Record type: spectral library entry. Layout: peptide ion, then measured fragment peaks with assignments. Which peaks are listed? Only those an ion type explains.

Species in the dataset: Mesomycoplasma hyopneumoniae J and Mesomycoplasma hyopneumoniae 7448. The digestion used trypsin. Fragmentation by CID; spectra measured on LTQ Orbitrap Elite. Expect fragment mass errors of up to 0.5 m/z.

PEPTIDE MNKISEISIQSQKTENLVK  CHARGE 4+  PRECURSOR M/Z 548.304
	487.3;5.8 <b4>
	523.8;17.7 <y9 2+>
	574.4;6.5 <b5>
	588.0;29.7 <y10 2+>
	644.5;25.7 <y11 2+>
	649.2;30.4 <y17 3+ or b17 3+>
	687.1;94.0 <y18 3+>
	688.0;100.0 <y12 2+>
	703.4;18.2 <y6 or b6>
	744.5;16.4 <y13 2+ or b13 2+>
Confidence: 99%

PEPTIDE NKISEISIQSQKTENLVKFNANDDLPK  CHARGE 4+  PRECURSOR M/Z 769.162
	243.2;2.4 <b2>
	356.3;4.6 <b3>
	357.3;4.9 <y3>
	472.3;4.0 <y4>
	685.4;6.7 <b6>
	835.1;11.5 <y22 3+>
	885.6;2.2 <b8>
	886.6;6.1 <y8>
	887.6;3.3 <y8 isotope>
	900.6;8.7 <b24-H2O 3+>
	907.1;100.0 <y24 3+>
	944.8;89.8 <y25 3+>
	957.3;9.4 <b17 2+>
	1033.6;10.3 <y9>
	1034.6;3.8 <y9 isotope>
	1161.7;2.6 <y10>
Confidence: 99%

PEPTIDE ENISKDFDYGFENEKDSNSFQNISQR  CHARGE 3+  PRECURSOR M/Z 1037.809
	390.2;10.6 <y3>
	669.4;13.3 <b6-H2O>
	687.4;6.7 <b6>
	712.5;8.3 <y12 2+>
	745.4;16.1 <y6>
	746.4;6.3 <y6 isotope>
	777.1;6.6 <y13 2+>
	833.9;8.8 <y14 2+>
	892.6;14.4 <y7>
	898.8;12.5 <y15 2+>
	919.4;25.9 <y23 3+>
	931.4;17.0 <b8-H2O>
	932.5;6.8 <b8-H2O isotope>
	966.7;20.6 <b16 2+>
	979.5;20.5 <y8>
	1000.9;19.4 <y17 2+ or b17-H2O 2+>
	1073.2;9.1 <y18-H2O 2+>
	1082.2;100.0 <y18 2+>
	1093.5;16.9 <y9>
	1094.6;8.4 <y9 isotope>
	1139.7;12.7 <y19 2+>
	1169.6;12.7 <b10>
	1180.6;44.5 <y10>
	1181.7;18.1 <y10 isotope>
	1213.4;43.8 <y20 2+>
	1270.8;68.2 <y21 2+>
	1295.7;18.5 <y11>
	1334.8;34.8 <y22 2+>
	1361.5;13.4 <b23 2+>
	1378.4;46.2 <y23 2+>
	1427.7;7.4 <b12-H2O>
	1671.7;7.8 <b14-NH3>
Confidence: 99%

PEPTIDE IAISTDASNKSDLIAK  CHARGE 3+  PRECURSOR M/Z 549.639
	185.1;3.1 <b2>
	512.2;2.2 <y15 3+>
	524.0;3.8 <y10 2+>
	632.0;6.1 <y12 2+>
	675.5;33.4 <y13 2+>
	732.1;100.0 <y14 2+>
	767.6;24.5 <y15 2+>
Confidence: 99%

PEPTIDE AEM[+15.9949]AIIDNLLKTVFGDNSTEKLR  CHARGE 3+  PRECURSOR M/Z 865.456
	656.5;16.7 <b12-H2O 2+>
	733.6;5.6 <y6>
	798.9;31.1 <y21 3+>
	847.5;24.7 <y7>
	848.6;6.6 <y7 isotope>
	918.3;33.1 <y16 2+>
	975.8;51.7 <y17 2+>
	1019.5;13.6 <y9>
	1020.6;7.1 <y9 isotope>
	1023.5;10.9 <y18-NH3 2+ or y18-H2O 2+>
	1032.3;100.0 <y18 2+>
	1088.9;43.0 <y19 2+>
	1124.5;43.6 <y20 2+>
	1166.7;39.3 <y10>
	1167.7;14.7 <y10 isotope>
	1198.0;15.7 <y21 2+>
Confidence: 99%